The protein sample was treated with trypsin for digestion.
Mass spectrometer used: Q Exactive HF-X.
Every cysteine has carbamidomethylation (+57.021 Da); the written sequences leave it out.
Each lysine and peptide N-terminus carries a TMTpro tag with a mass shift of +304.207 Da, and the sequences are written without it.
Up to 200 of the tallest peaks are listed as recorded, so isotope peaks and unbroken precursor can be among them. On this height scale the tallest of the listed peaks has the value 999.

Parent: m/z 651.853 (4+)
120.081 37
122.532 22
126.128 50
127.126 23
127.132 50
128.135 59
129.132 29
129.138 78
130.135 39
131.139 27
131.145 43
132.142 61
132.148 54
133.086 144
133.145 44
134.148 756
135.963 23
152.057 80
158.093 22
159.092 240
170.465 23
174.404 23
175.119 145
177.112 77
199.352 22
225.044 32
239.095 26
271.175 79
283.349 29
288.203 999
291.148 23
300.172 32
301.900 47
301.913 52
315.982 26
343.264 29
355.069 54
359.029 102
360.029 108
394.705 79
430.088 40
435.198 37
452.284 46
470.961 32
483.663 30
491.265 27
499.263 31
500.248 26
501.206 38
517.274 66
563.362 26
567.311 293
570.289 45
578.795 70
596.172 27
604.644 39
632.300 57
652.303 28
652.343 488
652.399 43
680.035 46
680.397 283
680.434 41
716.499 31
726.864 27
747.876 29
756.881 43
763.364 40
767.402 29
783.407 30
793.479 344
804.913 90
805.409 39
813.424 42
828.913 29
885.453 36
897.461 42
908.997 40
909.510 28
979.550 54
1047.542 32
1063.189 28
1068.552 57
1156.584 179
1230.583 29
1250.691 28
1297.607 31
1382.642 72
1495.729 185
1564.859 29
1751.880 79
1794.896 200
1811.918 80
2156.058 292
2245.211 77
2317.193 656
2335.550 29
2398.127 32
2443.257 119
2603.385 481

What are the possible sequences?
  FDLLWLIQDRPDRDNDLR - 0.99

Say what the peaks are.
y1	175.119
y2	288.203
y4	517.274
y5	632.300
y6++	394.705
y9	1156.584
y9++	578.795
y12++	756.881
y13++	813.424
y14	1811.918
y14+++	604.644
y16+++	680.035
b1	452.284
b2	567.311
b3	680.397
b4	793.479
b5	979.550
b12++	908.997
b16	2317.193
y1-NH3	158.093
y2-NH3	271.175
y4-H2O	499.263
y4-NH3	500.248
y11-NH3	1382.642
y12-NH3	1495.729
y12-H2O++	747.876
y13-NH3++	804.913
y14-NH3	1794.896
y14-H2O++	897.461
y17-NH3++	1068.552
int LW	300.172
int DRDN	501.206
immonium F	120.081
immonium W	159.092
reporter ion	126.128
reporter ion	127.126
reporter ion	127.132
reporter ion	128.135
reporter ion	129.132
reporter ion	129.138
reporter ion	130.135
reporter ion	131.139
reporter ion	131.145
reporter ion	132.142
reporter ion	132.148
reporter ion	133.145
reporter ion	134.148
y13-NH3++ 13C	805.409